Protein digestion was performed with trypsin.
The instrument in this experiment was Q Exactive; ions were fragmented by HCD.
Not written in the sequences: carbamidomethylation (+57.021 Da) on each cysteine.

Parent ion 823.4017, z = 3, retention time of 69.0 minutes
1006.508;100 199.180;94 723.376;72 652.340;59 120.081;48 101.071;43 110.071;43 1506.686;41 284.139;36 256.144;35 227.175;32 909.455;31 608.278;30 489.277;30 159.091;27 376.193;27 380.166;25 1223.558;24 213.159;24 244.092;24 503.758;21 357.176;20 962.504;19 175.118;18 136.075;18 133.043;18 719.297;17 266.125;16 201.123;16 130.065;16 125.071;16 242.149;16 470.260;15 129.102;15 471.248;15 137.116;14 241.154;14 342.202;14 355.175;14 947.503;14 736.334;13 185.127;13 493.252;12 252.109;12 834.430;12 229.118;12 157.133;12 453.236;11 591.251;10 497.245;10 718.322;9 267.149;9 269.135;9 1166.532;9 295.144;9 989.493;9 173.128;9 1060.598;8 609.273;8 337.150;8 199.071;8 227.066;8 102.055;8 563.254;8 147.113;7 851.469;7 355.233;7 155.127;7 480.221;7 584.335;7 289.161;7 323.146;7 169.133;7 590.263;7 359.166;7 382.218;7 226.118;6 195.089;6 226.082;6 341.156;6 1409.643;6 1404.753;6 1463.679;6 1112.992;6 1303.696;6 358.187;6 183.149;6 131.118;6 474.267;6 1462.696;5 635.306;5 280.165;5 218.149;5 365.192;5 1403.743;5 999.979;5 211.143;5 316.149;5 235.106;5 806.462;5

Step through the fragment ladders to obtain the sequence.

Precursor: m/z 823.4017; charge: 3+; neutral mass: 2467.183 Da.

The y ladder begins at 19.018 (water plus a proton) and is read from the C-terminus:
y1 175.118: +156.100 = R
y2 289.161: +114.043 = N
y3 376.193: +87.032 = S
y4 489.277: +113.084 = L/I
y5 652.340: +163.063 = Y
y6 723.376: +71.036 = A
y7 909.455: +186.079 = W
y8 1006.508: +97.053 = P
y9 1166.532: +160.024 = C(+57.02)
y10 1223.558: +57.026 = G
y11 1409.643: +186.085 = W
y12 1506.686: +97.043 = P
Difference between MH+ and the last y ion: 961.50 = an unresolved gap

Take a proton (1.007) as the start and read the b series from the N-terminus:
b2 227.175: +226.168 = tentatively L/I + L/I
b3 355.233: +128.058 = Q
b4 470.260: +115.027 = D
b? 962.504: +492.244 = an unresolved gap
b? 1462.696: +500.192 = an unresolved gap

From these steps alone: {226.168}QD{492.244}PWGCPWAYLSNR. L is written for L/I.

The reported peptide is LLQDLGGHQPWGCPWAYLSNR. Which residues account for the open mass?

226.168 Da is LL, whose residues add up to 226.168.
492.244 Da is LGGHQ, whose residues add up to 492.244.
Total: 2467.186 Da calculated, 2467.183 Da from the precursor.

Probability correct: 99%
Identified fragments: 101.071 [imm. Q] | 110.071 [imm. H] | 133.043 [imm. C(cam)] | 136.075 [imm. Y] | 159.091 [imm. W] | 173.128 [int. LS-CO] | 175.118 [y1] | 195.089 [int. GH] | 199.180 [a2] | 201.123 [int. LS] | 226.118 [int. QP] | 227.175 [b2] | 229.118 [int. DL] | 235.106 [int. AY] | 242.149 [int. LQ] | 244.092 [int. QD] | 252.109 [int. GGH] | 256.144 [int. PW-CO] | 266.125 [int. HQ] | 284.139 [int. PW] | 289.161 [y2] | 323.146 [int. GHQ] | 355.175 [int. PWA] | 355.233 [b3] | 357.176 [int. LQD] | 358.187 [y3-H2O] | 359.166 [y3-NH3] | 365.192 [int. LGGH] | 376.193 [y3] | 380.166 [int. GGHQ] | 453.236 [b4-NH3] | 470.260 [b4] | 489.277 [y4] | 503.758 [y8++] | 652.340 [y5] | 723.376 [y6] | 909.455 [y7] | 962.504 [b9] | 999.979 [y17++] | 1006.508 [y8] | 1112.992 [y19-NH3++] | 1166.532 [y9] | 1223.558 [y10] | 1409.643 [y11] | 1462.696 [b13] | 1506.686 [y12]